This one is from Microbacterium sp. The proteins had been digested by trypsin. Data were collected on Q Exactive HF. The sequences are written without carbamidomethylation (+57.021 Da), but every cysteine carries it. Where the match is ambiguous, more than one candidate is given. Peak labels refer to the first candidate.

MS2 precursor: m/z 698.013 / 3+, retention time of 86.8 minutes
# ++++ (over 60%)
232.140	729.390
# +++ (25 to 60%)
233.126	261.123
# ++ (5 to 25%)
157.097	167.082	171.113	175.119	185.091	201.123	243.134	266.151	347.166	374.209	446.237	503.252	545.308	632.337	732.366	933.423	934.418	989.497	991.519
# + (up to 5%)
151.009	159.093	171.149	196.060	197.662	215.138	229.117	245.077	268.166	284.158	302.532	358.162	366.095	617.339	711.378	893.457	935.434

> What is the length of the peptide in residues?
The peptide has 19 residues.

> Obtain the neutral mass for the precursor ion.
Mass (neutral) 2091.017 Da, computed as (m/z − 1.00728) × 3.

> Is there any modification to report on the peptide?
None.

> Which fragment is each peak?
157.097 is internal PS-CO | 167.082 is internal PS-H2O | 171.113 is b2 | 175.119 is y1 | 185.091 is internal PS | 201.123 is internal LD-CO | 215.138 is internal LE-CO | 229.117 is internal LD | 232.140 is y2 | 243.134 is internal LE | 261.123 is internal PY | 268.166 is b3 | 347.166 is y3 | 358.162 is internal ELD | 374.209 is internal PYL | 446.237 is y4 | 503.252 is internal PYLE | 545.308 is y5 | 632.337 is y6 | 711.378 is y7-H2O | 729.390 is y7 | 989.497 is y9

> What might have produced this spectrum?
VAPYLELDSDPYPSVVDGR (99%)